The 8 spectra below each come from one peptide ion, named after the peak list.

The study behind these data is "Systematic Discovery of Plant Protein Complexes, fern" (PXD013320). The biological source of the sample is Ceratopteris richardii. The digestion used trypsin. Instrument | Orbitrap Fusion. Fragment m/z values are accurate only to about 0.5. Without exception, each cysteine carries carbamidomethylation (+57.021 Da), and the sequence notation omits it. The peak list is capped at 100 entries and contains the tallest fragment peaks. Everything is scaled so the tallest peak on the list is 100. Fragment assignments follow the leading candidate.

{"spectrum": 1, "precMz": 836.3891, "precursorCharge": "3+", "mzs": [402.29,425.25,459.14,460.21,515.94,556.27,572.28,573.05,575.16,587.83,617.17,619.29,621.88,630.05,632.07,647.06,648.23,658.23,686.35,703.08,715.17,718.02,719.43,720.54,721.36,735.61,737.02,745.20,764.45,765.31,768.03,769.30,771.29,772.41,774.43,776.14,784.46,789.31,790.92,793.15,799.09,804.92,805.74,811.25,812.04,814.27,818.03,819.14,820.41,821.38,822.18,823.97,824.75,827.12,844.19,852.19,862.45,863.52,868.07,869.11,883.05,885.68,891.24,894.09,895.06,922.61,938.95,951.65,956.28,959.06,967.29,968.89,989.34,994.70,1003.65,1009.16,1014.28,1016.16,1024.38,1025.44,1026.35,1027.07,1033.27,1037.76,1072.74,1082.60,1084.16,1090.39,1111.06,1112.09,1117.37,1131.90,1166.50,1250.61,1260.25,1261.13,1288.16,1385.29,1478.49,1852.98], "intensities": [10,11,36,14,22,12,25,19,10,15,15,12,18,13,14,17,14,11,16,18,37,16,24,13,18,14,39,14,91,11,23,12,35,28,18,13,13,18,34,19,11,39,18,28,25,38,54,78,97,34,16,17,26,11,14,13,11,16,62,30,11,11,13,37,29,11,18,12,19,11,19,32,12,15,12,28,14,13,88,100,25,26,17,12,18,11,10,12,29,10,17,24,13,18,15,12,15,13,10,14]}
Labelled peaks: 402.29 -> y4, 572.28 -> y6, 719.43 -> y7, 1033.27 -> y10, 1090.39 -> y11, 820.41 -> y16^2+, 894.09 -> y17^2+, 967.29 -> y18^2+, 721.36 -> b6, 868.07 -> b7, 968.89 -> b17^2+, 459.14 -> y5 or b4, 1025.44 -> y19^2+ or b18^2+, 720.54 -> y7 iso1, 869.11 -> b7 iso1
Proposed sequence: VTEEDFFPFM[+15.9949]GTGEANFLGGVAR
Conf.: 90%
Mods: oxidation on M10
Matched intensity: 23%
Bond coverage: 8 of 22
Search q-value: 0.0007
Taxon: Ceratopteris richardii

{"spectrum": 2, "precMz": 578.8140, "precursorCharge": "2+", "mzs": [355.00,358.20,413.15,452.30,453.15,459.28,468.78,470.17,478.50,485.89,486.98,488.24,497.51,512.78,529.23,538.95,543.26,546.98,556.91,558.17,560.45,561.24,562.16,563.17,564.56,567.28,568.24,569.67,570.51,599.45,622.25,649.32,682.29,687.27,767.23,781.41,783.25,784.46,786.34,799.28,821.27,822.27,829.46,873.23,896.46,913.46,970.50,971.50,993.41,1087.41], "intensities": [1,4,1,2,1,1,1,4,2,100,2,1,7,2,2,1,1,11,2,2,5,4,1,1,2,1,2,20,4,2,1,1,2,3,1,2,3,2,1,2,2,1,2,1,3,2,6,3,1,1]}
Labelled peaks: 358.20 -> y3, 687.27 -> y6, 970.50 -> y9, 485.89 -> y9^2+, 470.17 -> b5, 799.28 -> b8, 452.30 -> b5-H2O, 896.46 -> b9-NH3, 569.67 -> parent-H2O^2+, 971.50 -> y9 iso1
Proposed sequence: VSPSVEVTNPK
Conf.: 99%
Mods: none
Matched intensity: 63%
Bond coverage: 3 of 10
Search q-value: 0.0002
Taxon: Ceratopteris richardii

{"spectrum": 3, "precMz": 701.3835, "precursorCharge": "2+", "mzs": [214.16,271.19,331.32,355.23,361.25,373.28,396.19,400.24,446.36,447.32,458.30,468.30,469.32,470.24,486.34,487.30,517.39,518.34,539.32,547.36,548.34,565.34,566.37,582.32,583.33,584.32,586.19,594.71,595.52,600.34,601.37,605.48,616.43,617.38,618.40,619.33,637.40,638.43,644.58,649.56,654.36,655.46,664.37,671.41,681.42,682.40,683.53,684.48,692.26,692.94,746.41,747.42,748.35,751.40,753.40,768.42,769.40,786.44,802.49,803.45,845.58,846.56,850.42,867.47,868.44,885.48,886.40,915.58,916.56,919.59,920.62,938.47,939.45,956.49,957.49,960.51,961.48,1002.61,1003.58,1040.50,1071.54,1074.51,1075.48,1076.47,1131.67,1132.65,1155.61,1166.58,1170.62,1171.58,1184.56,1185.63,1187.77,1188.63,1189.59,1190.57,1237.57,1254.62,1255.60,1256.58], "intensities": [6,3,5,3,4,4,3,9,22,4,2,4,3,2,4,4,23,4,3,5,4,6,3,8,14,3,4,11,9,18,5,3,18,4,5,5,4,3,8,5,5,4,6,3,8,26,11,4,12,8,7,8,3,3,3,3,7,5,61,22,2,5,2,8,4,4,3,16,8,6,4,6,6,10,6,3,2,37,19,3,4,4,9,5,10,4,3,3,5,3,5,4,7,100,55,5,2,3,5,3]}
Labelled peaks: 331.32 -> y3, 446.36 -> y4, 517.39 -> y5, 616.43 -> y6, 802.49 -> y8, 915.58 -> y9, 1002.61 -> y10, 1131.67 -> y11, 1188.63 -> y12, 644.58 -> y13^2+, 214.16 -> b2, 271.19 -> b3, 400.24 -> b4, 487.30 -> b5, 600.34 -> b6, 786.44 -> b8, 885.48 -> b9, 956.49 -> b10, 1071.54 -> b11, 1184.56 -> b12, 1255.60 -> b13, 582.32 -> b6-H2O, 583.33 -> b6-NH3, 681.42 -> b7-H2O, 682.40 -> b7-NH3, 768.42 -> b8-H2O, 769.40 -> b8-NH3, 867.47 -> b9-H2O, 938.47 -> b10-H2O, 939.45 -> b10-NH3, 1166.58 -> b12-H2O, 671.41 -> a7, 692.26 -> parent-H2O^2+, 447.32 -> y4 iso1, 518.34 -> y5 iso1, 584.32 -> b6-NH3 iso1, 601.37 -> b6 iso1, 617.38 -> y6 iso1, 683.53 -> b7-NH3 iso1, 803.45 -> y8 iso1, 886.40 -> b9 iso1, 916.56 -> y9 iso1, 957.49 -> b10 iso1, 1003.58 -> y10 iso1, 1132.65 -> y11 iso1, 1185.63 -> b12 iso1, 1189.59 -> y12 iso1, 1256.58 -> b13 iso1
Proposed sequence: NVGESLVSVADIAK
Conf.: 99%
Mods: none
Matched intensity: 73%
Bond coverage: 12 of 13
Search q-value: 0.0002
Taxon: Ceratopteris richardii

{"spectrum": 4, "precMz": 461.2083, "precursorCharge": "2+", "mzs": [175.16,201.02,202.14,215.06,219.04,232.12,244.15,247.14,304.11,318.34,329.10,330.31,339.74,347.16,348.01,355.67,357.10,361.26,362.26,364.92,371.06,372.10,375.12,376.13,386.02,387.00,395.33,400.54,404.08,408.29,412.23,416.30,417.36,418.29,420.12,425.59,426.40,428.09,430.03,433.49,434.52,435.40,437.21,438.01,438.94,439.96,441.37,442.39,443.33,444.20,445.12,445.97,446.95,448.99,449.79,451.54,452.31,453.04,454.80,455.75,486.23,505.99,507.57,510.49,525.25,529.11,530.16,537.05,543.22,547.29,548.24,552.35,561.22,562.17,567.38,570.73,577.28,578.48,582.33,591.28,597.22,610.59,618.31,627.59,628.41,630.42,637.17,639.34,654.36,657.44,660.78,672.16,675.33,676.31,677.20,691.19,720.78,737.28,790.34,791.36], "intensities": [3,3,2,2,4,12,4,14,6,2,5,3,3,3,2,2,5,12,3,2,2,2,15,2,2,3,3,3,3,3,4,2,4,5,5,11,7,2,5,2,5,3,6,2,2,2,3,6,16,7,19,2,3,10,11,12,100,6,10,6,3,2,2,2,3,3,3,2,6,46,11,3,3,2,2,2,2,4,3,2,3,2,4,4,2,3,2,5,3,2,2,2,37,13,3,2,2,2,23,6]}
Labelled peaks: 175.16 -> y1, 232.12 -> y2, 361.26 -> y3, 547.29 -> y5, 618.31 -> y6, 675.33 -> y7, 790.34 -> y8, 247.14 -> b2, 304.11 -> b3, 375.12 -> b4, 561.22 -> b6, 357.10 -> b4-H2O, 543.22 -> b6-H2O, 219.04 -> a2, 452.31 -> parent-H2O^2+, 362.26 -> y3 iso1, 376.13 -> b4 iso1, 548.24 -> y5 iso1, 676.31 -> y7 iso1, 791.36 -> y8 iso1
Proposed sequence: MDGASVEGR
Conf.: 99%
Mods: none
Matched intensity: 52%
Bond coverage: 7 of 8
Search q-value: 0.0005
Taxon: Ceratopteris richardii

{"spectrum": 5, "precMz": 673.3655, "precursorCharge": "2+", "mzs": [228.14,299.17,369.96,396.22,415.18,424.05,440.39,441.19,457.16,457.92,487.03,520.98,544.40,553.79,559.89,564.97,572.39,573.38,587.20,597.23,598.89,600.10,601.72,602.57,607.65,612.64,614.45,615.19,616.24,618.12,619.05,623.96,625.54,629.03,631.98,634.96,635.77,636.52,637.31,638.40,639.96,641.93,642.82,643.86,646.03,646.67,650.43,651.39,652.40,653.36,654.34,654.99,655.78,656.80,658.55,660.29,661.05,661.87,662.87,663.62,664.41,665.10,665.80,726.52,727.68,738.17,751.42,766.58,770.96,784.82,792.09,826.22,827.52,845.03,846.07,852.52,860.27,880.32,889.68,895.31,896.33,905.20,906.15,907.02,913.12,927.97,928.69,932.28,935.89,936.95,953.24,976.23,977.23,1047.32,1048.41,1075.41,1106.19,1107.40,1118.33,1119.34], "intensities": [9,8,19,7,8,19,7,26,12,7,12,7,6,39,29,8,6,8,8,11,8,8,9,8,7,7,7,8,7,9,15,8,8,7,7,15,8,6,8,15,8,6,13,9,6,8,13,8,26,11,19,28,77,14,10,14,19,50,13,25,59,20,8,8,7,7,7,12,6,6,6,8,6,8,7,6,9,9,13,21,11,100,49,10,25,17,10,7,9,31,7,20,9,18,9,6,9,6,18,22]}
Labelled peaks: 905.20 -> y8, 976.23 -> y9, 1047.32 -> y10, 1118.33 -> y11, 369.96 -> b4, 441.19 -> b5, 637.31 -> b7, 738.17 -> b8, 953.24 -> b10, 424.05 -> b5-NH3, 520.98 -> b6-NH3, 619.05 -> b7-H2O, 664.41 -> parent-H2O^2+, 906.15 -> y8 iso1, 977.23 -> y9 iso1, 1048.41 -> y10 iso1
Proposed sequence: NIAAAPVTNTFAR
Conf.: 99%
Mods: none
Matched intensity: 27%
Bond coverage: 7 of 12
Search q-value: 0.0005
Taxon: Ceratopteris richardii

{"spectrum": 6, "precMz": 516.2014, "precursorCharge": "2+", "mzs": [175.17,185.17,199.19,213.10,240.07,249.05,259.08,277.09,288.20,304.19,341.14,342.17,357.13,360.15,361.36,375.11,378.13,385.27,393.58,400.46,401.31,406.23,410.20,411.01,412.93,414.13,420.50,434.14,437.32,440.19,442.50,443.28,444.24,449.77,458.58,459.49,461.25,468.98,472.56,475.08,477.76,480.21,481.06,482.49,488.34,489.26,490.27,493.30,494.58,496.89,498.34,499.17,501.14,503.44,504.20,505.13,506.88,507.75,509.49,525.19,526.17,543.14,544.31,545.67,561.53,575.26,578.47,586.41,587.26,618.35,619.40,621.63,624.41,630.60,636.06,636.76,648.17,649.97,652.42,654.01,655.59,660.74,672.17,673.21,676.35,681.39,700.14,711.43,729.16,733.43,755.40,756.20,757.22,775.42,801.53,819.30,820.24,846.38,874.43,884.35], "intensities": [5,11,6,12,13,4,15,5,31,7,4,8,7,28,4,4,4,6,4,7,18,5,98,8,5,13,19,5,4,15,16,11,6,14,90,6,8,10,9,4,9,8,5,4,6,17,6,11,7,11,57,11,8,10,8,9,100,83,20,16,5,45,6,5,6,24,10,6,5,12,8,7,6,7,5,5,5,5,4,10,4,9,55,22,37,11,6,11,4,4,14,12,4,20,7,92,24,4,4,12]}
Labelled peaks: 277.09 -> y2, 414.13 -> y3, 543.14 -> y4, 672.17 -> y5, 819.30 -> y6, 410.20 -> y6^2+, 458.58 -> y7^2+, 213.10 -> b2, 360.15 -> b3, 489.26 -> b4, 618.35 -> b5, 755.40 -> b6, 884.35 -> b7, 259.08 -> y2-H2O, 525.19 -> y4-H2O, 342.17 -> b3-H2O, 185.17 -> a2, 506.88 -> parent-H2O^2+, 490.27 -> b4 iso1, 526.17 -> y4-H2O iso1, 544.31 -> y4 iso1, 673.21 -> y5 iso1, 820.24 -> y6 iso1
Proposed sequence: DPFEEHEE
Conf.: 99%
Mods: none
Matched intensity: 47%
Bond coverage: 7 of 7
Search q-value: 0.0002

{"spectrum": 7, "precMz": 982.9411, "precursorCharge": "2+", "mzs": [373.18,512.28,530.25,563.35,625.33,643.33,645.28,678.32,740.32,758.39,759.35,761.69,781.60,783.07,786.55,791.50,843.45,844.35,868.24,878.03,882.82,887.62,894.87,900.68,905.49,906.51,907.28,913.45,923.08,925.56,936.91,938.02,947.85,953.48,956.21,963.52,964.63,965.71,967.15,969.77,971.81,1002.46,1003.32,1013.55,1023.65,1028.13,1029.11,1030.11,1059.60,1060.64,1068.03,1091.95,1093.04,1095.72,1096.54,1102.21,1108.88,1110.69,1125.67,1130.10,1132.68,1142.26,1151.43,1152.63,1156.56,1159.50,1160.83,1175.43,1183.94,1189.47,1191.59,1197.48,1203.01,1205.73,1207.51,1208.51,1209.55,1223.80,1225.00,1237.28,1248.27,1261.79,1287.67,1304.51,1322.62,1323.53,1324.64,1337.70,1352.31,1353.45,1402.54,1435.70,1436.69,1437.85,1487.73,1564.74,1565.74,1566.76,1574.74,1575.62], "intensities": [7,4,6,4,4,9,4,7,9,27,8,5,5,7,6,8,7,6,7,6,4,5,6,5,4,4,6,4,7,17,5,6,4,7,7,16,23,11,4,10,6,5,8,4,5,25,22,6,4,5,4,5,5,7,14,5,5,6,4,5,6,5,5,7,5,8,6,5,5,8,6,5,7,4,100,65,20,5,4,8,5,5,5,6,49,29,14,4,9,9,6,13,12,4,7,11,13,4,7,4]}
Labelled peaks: 563.35 -> y5, 678.32 -> y6, 791.50 -> y7, 906.51 -> y8, 963.52 -> y9, 1207.51 -> y11, 1322.62 -> y12, 1435.70 -> y13, 1564.74 -> y14, 925.56 -> y17^2+, 530.25 -> b5, 643.33 -> b6, 758.39 -> b7, 1002.46 -> b9, 1059.60 -> b10, 1287.67 -> b12, 1402.54 -> b13, 1574.74 -> b15, 1304.51 -> y12-H2O, 512.28 -> b5-H2O, 625.33 -> b6-H2O, 740.32 -> b7-H2O, 1156.56 -> b11-H2O, 759.35 -> b7 iso1, 1208.51 -> y11 iso1, 1323.53 -> y12 iso1, 1436.69 -> y13 iso1, 1575.62 -> b15 iso1
Proposed sequence: DDGIELDPFGDLDTASER
Conf.: 99%
Mods: none
Matched intensity: 46%
Bond coverage: 11 of 17
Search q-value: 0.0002
Taxon: Ceratopteris richardii

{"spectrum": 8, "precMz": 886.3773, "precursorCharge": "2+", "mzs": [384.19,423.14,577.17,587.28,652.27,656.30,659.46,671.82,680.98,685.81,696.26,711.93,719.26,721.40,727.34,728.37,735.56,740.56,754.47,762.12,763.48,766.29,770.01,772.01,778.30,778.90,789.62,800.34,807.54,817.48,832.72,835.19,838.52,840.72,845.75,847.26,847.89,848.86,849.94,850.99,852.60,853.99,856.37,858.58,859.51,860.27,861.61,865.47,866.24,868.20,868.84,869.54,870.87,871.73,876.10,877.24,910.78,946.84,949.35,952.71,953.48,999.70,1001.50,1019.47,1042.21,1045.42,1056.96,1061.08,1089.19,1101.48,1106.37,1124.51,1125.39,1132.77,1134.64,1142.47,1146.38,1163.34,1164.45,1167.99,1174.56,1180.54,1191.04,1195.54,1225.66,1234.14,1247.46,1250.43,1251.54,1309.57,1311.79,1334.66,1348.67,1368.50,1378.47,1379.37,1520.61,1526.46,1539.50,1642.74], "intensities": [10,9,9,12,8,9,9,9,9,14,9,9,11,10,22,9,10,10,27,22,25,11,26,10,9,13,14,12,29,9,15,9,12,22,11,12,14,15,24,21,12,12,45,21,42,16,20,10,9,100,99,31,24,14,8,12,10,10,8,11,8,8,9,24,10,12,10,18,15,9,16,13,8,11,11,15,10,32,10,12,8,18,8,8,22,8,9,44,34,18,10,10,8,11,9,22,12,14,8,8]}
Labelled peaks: 727.34 -> y7, 856.37 -> y8, 1019.47 -> y9, 1106.37 -> y10, 1163.34 -> y11, 1250.43 -> y12, 1378.47 -> y13, 763.48 -> y14^2+, 1045.42 -> b9, 1334.66 -> b12, 1520.61 -> b14-H2O, 728.37 -> y7 iso1, 1164.45 -> y11 iso1, 1251.54 -> y12 iso1
Proposed sequence: VFFQSGSYESSDGM[+15.9949]SK
Conf.: 99%
Mods: oxidation on M14
Matched intensity: 19%
Bond coverage: 9 of 15
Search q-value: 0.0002
Taxon: Ceratopteris richardii